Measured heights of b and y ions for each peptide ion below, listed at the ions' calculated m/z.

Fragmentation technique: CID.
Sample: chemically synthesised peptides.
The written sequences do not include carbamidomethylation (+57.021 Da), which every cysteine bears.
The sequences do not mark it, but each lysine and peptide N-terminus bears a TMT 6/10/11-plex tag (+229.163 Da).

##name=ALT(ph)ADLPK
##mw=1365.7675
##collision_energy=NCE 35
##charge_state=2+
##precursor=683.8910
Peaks
301.2073 [12] [b1]
376.2757 [24] [y1]
386.7419 [5] [y5²⁺]
414.2914 [12] [b2]
473.3285 [51] [y2]
477.2490 [1] [y6²⁺]
586.4125 [100] [y3]
595.3054 [3] [b3]
666.3425 [16] [b4]
701.4395 [18] [y4]
772.4766 [59] [y5]
781.3694 [57] [b5]
894.4535 [30] [b6]
953.4906 [3] [y6]
991.5063 [7] [b7]
1066.5747 [3] [y7]

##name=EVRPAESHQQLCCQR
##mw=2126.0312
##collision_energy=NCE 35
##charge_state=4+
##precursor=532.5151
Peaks
175.1190 [4] [y1]
303.1775 [18] [y2]
307.6948 [11] [b3²⁺]
312.1230 [4] [y4²⁺]
359.2128 [17] [b1]
368.6651 [4] [y5²⁺]
377.1712 [2] [y8³⁺]
379.2068 [4] [b8³⁺]
391.7397 [1] [b5²⁺]
406.1819 [1] [y9³⁺]
421.8929 [39] [b9³⁺]
432.6944 [5] [y6²⁺]
456.2610 [23] [b6²⁺]
458.2812 [2] [b2]
463.2082 [14] [y3]
464.5792 [80] [b10³⁺]
472.8751 [2] [y11³⁺]
496.7237 [12] [y7²⁺]
499.7770 [14] [b7²⁺]
502.2738 [24] [b11³⁺]
505.2260 [10] [y12³⁺]
555.6174 [6] [b12³⁺]
557.2597 [4] [y13³⁺]
565.2531 [2] [y8²⁺]
568.3065 [100] [b8²⁺]
590.2825 [34] [y14³⁺]
608.7691 [14] [y9²⁺]
614.3823 [2] [b3]
623.2388 [31] [y4]
632.3358 [27] [b9²⁺]
651.6472 [4] [b14³⁺]
673.2904 [2] [y10²⁺]
696.3651 [9] [b10²⁺]
708.8090 [1] [y11²⁺]
711.4351 [4] [b4]
736.3229 [24] [y5]
752.9071 [2] [b11²⁺]
757.3354 [8] [y12²⁺]
864.3815 [11] [y6]
992.4401 [2] [y7]

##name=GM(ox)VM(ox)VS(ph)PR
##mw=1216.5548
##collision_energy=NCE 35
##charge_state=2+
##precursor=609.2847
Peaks
175.1190 [4] [y1]
272.1717 [100] [y2]
287.1917 [1] [b1]
343.1406 [2] [y5²⁺]
392.6748 [2] [y6²⁺]
434.2271 [5] [b2]
439.1701 [4] [y3]
466.1925 [4] [y7²⁺]
533.2955 [7] [b3]
538.2385 [13] [y4]
680.3309 [7] [b4]
685.2739 [4] [y5]
779.3993 [5] [b5]
784.3423 [30] [y6]
931.3777 [2] [y7]
946.3976 [9] [b6]
1043.4504 [3] [b7]

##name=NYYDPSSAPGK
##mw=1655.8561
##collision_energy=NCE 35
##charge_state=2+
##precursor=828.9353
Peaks
344.2131 [5] [b1]
344.7132 [1] [y5²⁺]
376.2757 [6] [y1]
507.2765 [7] [b2]
530.3500 [26] [y3]
601.3871 [6] [y4]
670.3398 [8] [b3]
688.4191 [4] [y5]
775.4511 [5] [y6]
785.3668 [100] [b4]
872.5039 [78] [y7]
969.4515 [3] [b6]
987.5308 [6] [y8]
1056.4835 [2] [b7]
1127.5206 [10] [b8]
1150.5941 [5] [y9]
1281.5948 [1] [b10]
1313.6575 [2] [y10]

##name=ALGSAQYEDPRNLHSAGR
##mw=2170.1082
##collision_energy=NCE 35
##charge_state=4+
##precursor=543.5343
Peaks
264.1379 [1] [y5²⁺]
301.2073 [4] [b1]
303.1775 [2] [y3]
336.5213 [32] [y9³⁺]
374.8636 [2] [y10³⁺]
390.2096 [14] [y4]
414.2914 [6] [b2]
417.8778 [1] [y11³⁺]
471.3128 [7] [b3]
472.2322 [13] [y12³⁺]
504.2783 [100] [y9²⁺]
514.9185 [4] [y13³⁺]
527.2685 [7] [y5]
558.3448 [16] [b4]
561.7917 [4] [y10²⁺]
594.6426 [8] [b14³⁺]
623.6533 [2] [b15³⁺]
624.3100 [2] [y17³⁺]
626.3130 [25] [y11²⁺]
629.3820 [17] [b5]
707.8447 [61] [y12²⁺]
709.3673 [15] [b11²⁺]
754.3954 [2] [y7]
757.4406 [21] [b6]
766.3887 [3] [b12²⁺]
771.8740 [12] [y13²⁺]
807.3926 [2] [y14²⁺]
822.9308 [10] [b13²⁺]
1164.5735 [6] [b9]

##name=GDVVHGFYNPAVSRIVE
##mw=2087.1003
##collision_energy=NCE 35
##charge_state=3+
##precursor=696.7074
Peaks
247.1288 [1] [y2]
369.2108 [25] [b5²⁺]
397.7216 [48] [b6²⁺]
402.2186 [13] [b2]
435.7558 [4] [y8²⁺]
471.2558 [36] [b7²⁺]
492.7773 [1] [y9²⁺]
501.2870 [14] [b3]
516.3140 [3] [y4]
552.7874 [23] [b8²⁺]
574.3090 [3] [y10²⁺]
600.3555 [54] [b4]
603.3461 [15] [y5]
609.8089 [70] [b9²⁺]
647.8431 [100] [y11²⁺]
658.3353 [18] [b10²⁺]
676.3539 [8] [y12²⁺]
702.4145 [8] [y6]
737.4144 [17] [b5]
743.3880 [11] [b12²⁺]
744.8834 [18] [y13²⁺]
773.4516 [11] [y7]
786.9041 [2] [b13²⁺]
794.4358 [4] [b6]
843.9517 [9] [y15²⁺]
864.9546 [5] [b14²⁺]
870.5043 [89] [y8]
901.4652 [1] [y16²⁺]
921.4966 [19] [b15²⁺]
941.5042 [3] [b7]
971.0308 [8] [b16²⁺]
984.5472 [33] [y9]
1104.5675 [2] [b8]
1147.6106 [16] [y10]
1218.6105 [3] [b9]
1294.6790 [4] [y11]
1351.7004 [9] [y12]

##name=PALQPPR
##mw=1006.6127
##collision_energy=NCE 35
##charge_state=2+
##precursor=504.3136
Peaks
175.1190 [9] [y1]
272.1717 [2] [y2]
327.2230 [2] [b1]
369.2245 [21] [y3]
398.2601 [20] [b2]
497.2831 [10] [y4]
511.3441 [20] [b3]
610.3671 [13] [y5]
639.4027 [100] [b4]
681.4042 [10] [y6]
736.4555 [3] [b5]
833.5082 [9] [b6]

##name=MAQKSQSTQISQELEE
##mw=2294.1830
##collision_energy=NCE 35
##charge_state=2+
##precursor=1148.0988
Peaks
361.2107 [2] [b1]
432.2478 [1] [b2]
560.3064 [3] [b3]
647.2883 [3] [y5]
660.8709 [5] [b8²⁺]
724.9002 [37] [b9²⁺]
734.3203 [2] [y6]
781.4423 [38] [b10²⁺]
824.9583 [14] [b11²⁺]
847.4044 [1] [y7]
888.9875 [20] [b12²⁺]
917.5643 [11] [b4]
953.5089 [100] [b13²⁺]
975.4630 [1] [y8]
1004.5963 [5] [b5]
1010.0509 [59] [b14²⁺]
1074.5721 [67] [b15²⁺]
1076.5106 [3] [y9]
1132.6549 [6] [b6]
1219.6869 [7] [b7]
1291.6012 [1] [y11]
1320.7346 [6] [b8]
1378.6333 [1] [y12]
1448.7932 [13] [b9]
1561.8772 [19] [b10]
1648.9093 [7] [b11]
1735.8911 [2] [y13]
1776.9679 [1] [b12]
1934.9868 [2] [y15]

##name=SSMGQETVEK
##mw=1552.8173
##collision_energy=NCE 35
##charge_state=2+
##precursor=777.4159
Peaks
317.2022 [16] [b1]
376.2757 [100] [y1]
404.2343 [21] [b2]
505.3183 [54] [y2]
510.2822 [11] [y7²⁺]
535.2748 [25] [b3]
575.8024 [11] [y8²⁺]
592.2962 [18] [b4]
604.3867 [40] [y3]
619.3184 [7] [y9²⁺]
705.4344 [74] [y4]
720.3548 [65] [b5]
834.4770 [37] [y5]
849.3974 [58] [b6]
950.4451 [37] [b7]
962.5356 [12] [y6]
1019.5571 [60] [y7]
1049.5134 [32] [b8]
1150.5975 [32] [y8]
1178.5560 [68] [b9]
1237.6295 [25] [y9]

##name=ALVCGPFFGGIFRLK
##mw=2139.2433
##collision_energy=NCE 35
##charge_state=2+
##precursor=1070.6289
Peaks
301.2073 [6] [b1]
376.2757 [18] [y1]
414.2914 [51] [b2]
489.3598 [9] [y2]
513.3598 [45] [b3]
583.8660 [3] [y8²⁺]
645.4609 [18] [y3]
657.4002 [2] [y9²⁺]
673.3904 [37] [b4]
705.9266 [9] [y10²⁺]
730.4119 [25] [b5]
734.4373 [12] [y11²⁺]
792.5293 [14] [y4]
814.4526 [27] [y12²⁺]
826.4526 [20] [b13²⁺]
827.4647 [12] [b6]
863.9869 [21] [y13²⁺]
882.9947 [16] [b14²⁺]
905.6134 [10] [y5]
920.5289 [28] [y14²⁺]
962.6348 [18] [y6]
974.5331 [25] [b7]
1019.6563 [60] [y7]
1121.6016 [20] [b8]
1166.7247 [19] [y8]
1178.6229 [9] [b9]
1235.6444 [6] [b10]
1313.7931 [4] [y9]
1348.7285 [10] [b11]
1410.8459 [41] [y10]
1467.8674 [74] [y11]
1495.7969 [8] [b12]
1627.8981 [100] [y12]
1651.8981 [13] [b13]
1726.9664 [36] [y13]
1764.9821 [20] [b14]
1840.0505 [25] [y14]

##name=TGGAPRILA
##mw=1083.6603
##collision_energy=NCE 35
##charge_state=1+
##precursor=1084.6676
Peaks
331.2179 [5] [b1]
388.2393 [8] [b2]
445.2608 [29] [b3]
472.3242 [4] [y4]
516.2979 [85] [b4]
569.3770 [36] [y5]
613.3507 [3] [b5]
640.4141 [6] [y6]
697.4355 [8] [y7]
754.4570 [22] [y8]
769.4518 [74] [b6]
882.5359 [30] [b7]
995.6199 [100] [b8]

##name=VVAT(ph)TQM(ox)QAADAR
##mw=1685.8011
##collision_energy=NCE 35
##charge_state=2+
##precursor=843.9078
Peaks
246.1561 [42] [y2]
329.2386 [38] [b1]
361.1830 [8] [y3]
389.6793 [1] [y7²⁺]
428.3070 [33] [b2]
432.2201 [6] [y4]
499.3441 [33] [b3]
503.2572 [11] [y5]
504.2324 [38] [y9²⁺]
630.2579 [1] [y11²⁺]
631.3158 [15] [y6]
679.7921 [1] [y12²⁺]
680.3582 [3] [b4]
778.3512 [20] [y7]
781.4058 [13] [b5]
906.4098 [18] [y8]
909.4644 [8] [b6]
1007.4575 [100] [y9]
1056.4998 [9] [b7]
1184.5583 [8] [b8]
1188.4714 [11] [y10]
1255.5955 [7] [b9]
1259.5085 [10] [y11]
1326.6326 [13] [b10]
1358.5770 [23] [y12]
1441.6595 [73] [b11]
1512.6967 [5] [b12]